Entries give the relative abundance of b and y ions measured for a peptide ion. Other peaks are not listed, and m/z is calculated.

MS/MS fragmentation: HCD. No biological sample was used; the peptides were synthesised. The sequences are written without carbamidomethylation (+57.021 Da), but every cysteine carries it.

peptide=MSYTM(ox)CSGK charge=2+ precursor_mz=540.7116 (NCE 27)
949.38[10000] "y8"
862.34[8022] "y7"
699.28[5894] "y6"
431.68[4705] "y7++"
219.08[4087] "b2"
598.23[1893] "y5"
147.11[1248] "y1"
451.20[1066] "y4"
475.19[906] "y8++"

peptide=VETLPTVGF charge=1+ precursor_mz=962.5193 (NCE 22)
520.28[10000] "y5"
740.42[2473] "b7"
443.25[613] "b4"
641.35[591] "b6"
633.36[542] "y6"
797.44[467] "b8"
330.17[454] "b3"
734.41[325] "y7"
322.18[182] "y3"
540.30[136] "b5"
229.12[72] "b2"
423.22[37] "y4"
863.45[21] "y8"
166.09[16] "y1"
223.11[14] "y2"

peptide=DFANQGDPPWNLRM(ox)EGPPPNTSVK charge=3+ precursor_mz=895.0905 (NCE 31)
968.49[10000] "y17++"
263.10[5371] "b2"
334.14[2703] "b3"
448.18[1761] "b4"
919.96[1504] "y16++"
576.24[1410] "b5"
1054.52[1299] "y19++"
778.40[1169] "y14++"
839.46[1152] "y8"
742.41[1140] "y7"
721.38[855] "y13++"
147.11[807] "y1"
664.84[654] "y12++"
1026.00[571] "y18++"
645.36[511] "y6"
246.18[480] "y2"

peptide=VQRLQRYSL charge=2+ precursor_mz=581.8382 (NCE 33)
779.44[10000] "y6"
391.24[8354] "b6++"
219.13[5493] "y2"
666.36[5264] "y5"
228.13[4312] "b2"
516.29[3757] "b8++"
384.24[3513] "b3"
625.38[3477] "b5"
538.30[2661] "y4"
132.10[2466] "y1"
468.27[2180] "y7++"
532.30[1879] "y8++"
472.77[1832] "b7++"
497.32[1219] "b4"

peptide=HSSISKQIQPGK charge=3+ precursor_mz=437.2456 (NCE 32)
301.19[10000] "y3"
147.11[3057] "y1"
225.10[3044] "b2"
204.13[2764] "y2"
670.39[2358] "y6"
640.34[2153] "b6"
425.21[1909] "b4"
512.25[1871] "b5"
542.33[1755] "y5"
586.84[1421] "y11++"
384.70[1234] "b7++"
399.75[932] "y7++"

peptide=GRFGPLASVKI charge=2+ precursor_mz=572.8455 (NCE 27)
885.49[10000] "b9"
260.20[3691] "y2"
786.43[2908] "b8"
699.39[1447] "b7"
393.72[755] "b8++"
628.36[555] "b6"
507.30[429] "b10++"
446.30[388] "y4"
359.27[365] "y3"
1013.59[360] "b10"
350.20[242] "b7++"
517.33[239] "y5"
931.56[186] "y9"
214.13[180] "b2"
443.25[146] "b9++"
132.10[145] "y1"
418.22[100] "b4"
727.47[79] "y7"
784.49[75] "y8"
361.20[63] "b3"

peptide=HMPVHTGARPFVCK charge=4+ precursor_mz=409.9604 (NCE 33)
269.11[10000] "b2"
465.23[6626] "b4"
307.14[4099] "y2"
147.11[4053] "y1"
518.27[3840] "y9++"
444.23[3452] "b12+++"
467.75[2700] "y8++"
235.12[2434] "b6+++"
586.80[2157] "y10++"
406.21[1895] "y3"
301.65[1815] "b5++"
391.54[1511] "y10+++"
456.91[1458] "y12+++"
616.31[1182] "b11++"
650.33[1111] "y5"
411.21[926] "b11+++"
684.86[714] "y12++"
636.34[691] "y11++"
497.58[690] "b13+++"
439.24[488] "y7++"